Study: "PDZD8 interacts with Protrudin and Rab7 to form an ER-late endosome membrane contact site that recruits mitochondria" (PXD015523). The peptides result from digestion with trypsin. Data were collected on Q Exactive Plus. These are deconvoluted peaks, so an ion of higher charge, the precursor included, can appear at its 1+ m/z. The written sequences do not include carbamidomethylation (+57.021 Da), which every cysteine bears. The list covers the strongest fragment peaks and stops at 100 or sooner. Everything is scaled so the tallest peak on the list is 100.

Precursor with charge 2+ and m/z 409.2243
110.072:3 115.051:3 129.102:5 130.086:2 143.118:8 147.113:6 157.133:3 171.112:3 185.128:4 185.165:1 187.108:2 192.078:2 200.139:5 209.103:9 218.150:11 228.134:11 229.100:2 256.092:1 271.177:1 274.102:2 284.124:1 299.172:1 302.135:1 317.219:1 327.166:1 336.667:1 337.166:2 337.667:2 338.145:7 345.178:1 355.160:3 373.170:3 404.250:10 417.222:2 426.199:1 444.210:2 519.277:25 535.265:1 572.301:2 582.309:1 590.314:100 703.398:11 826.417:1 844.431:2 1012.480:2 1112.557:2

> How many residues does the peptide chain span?
A total of 9 residues.

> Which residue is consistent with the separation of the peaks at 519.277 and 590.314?
The step is 71.037; alanine (A) has residue mass 71.037 and matches it.

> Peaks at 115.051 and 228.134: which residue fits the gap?
The gap equals 113.083 and corresponds to leucine or isoleucine (L/I), which has a residue mass of 113.084.

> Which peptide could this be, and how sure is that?
GGIADSVAK [0.99]

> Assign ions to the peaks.
115.051: b2; 129.102: y1-H2O; 130.086: y1-NH3; 143.118: GI-CO internal; 147.113: y1; 157.133: IA-CO internal; 171.112: GI internal; 185.128: IA internal; 187.108: SV internal; 200.139: a3; 218.150: y2; 228.134: b3; 256.092: ADS-H2O internal; 271.177: a4; 274.102: ADS internal; 284.124: DSV-H2O internal; 299.172: b4; 302.135: DSV internal; 317.219: y3; 373.170: ADSV internal; 404.250: y4; 519.277: y5; 572.301: y6-H2O; 590.314: y6; 703.398: y7

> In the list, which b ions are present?
b2, b3 and b4.

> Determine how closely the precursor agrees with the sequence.
Theory gives m/z 409.2243; the error is then -0.1 ppm.

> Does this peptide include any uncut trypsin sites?
No.

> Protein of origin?
Rab3 GTPase-activating protein non-catalytic subunit (RAB3GAP2, Q9H2M9), residues 936 to 944.